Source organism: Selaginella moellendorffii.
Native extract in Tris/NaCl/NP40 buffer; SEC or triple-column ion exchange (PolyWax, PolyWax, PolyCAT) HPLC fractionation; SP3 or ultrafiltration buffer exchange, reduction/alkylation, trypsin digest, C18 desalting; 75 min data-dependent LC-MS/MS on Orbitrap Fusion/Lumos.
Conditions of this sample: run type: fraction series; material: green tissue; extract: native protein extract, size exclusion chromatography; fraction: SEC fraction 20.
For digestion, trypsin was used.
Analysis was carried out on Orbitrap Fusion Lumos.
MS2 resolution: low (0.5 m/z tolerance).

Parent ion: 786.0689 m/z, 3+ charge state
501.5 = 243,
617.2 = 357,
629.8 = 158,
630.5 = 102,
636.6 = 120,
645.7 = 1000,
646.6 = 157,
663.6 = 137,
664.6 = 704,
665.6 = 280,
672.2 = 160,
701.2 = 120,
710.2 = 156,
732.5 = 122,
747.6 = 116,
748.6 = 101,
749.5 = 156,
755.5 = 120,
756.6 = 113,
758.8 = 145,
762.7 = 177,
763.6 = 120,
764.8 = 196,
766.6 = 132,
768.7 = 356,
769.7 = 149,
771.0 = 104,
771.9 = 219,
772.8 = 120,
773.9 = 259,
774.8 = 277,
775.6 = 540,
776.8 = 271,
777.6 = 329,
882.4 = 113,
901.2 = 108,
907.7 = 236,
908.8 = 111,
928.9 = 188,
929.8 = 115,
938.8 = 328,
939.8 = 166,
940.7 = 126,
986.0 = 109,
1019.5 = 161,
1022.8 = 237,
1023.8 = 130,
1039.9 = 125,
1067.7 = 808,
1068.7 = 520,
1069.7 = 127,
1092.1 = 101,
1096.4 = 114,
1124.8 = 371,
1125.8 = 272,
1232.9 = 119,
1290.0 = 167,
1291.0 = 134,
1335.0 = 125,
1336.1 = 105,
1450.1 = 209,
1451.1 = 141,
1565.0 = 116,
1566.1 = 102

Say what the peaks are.
501.5 y5, 664.6 y6, 907.7 y8, 1022.8 y9, 1232.9 y11, 617.2 y11++, 1290.0 y12, 645.7 y12++, 710.2 y13++, 1019.5 y18++, 775.6 b6, 938.8 b7, 1067.7 b8, 1124.8 b9, 1335.0 b11, 1565.0 b13, 928.9 b15++, 701.2 y13-H2O++, 747.6 a6, 665.6 y6 M+1, 776.8 b6 M+1, 908.8 y8 M+1, 939.8 b7 M+1, 1023.8 y9 M+1, 1068.7 b8 M+1, 1125.8 b9 M+1, 1291.0 y12 M+1, 1336.1 b11 M+1, 1566.1 b13 M+1

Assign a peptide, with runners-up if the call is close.
YRVENLYEGPLDDKYAAAIR
Certainty: firm, 99%

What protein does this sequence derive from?
Tr-type G domain-containing protein (SELMODRAFT_411087, D8RGJ4), residues 349 to 368 (other genes whose proteins hold it: 3).

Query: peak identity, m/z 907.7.
m/z 907.7 is labelled y8, which refers to the last 8 residues (DKYAAAIR), charge 1+.

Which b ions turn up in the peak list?
b6, b7, b8, b9, b11, b13 and b15.

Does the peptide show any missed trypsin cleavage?
2 altogether: after R2 and K14.